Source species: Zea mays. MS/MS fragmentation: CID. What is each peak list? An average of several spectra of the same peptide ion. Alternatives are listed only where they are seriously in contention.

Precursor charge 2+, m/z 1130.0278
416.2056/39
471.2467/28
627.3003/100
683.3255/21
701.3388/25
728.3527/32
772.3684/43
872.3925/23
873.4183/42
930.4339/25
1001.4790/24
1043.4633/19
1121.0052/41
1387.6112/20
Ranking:
1. TAAAGVTEATGAQSGGGGSTPNPDGK (prob. 90%)
Formula: C90H147N29O39 | Monoisotopic mass: 2258.0411 Da | Explained intensity: 100% | Bonds covered: 11 of 25 | Order not shown by the fragments: T1-V6, T7-E8, Q13-S14, G18-S19, P21-N22, P23-K26
Explained peaks:
  416.2056 y4
  627.3003 y6
  728.3527 y7
  872.3925 y9
  1043.4633 y12
  471.2467 b6
  701.3388 b8
  772.3684 b9
  873.4183 b10
  930.4339 b11
  1001.4790 b12
  1387.6112 b17
  683.3255 b8-H2O
  1121.0052 precursor-H2O++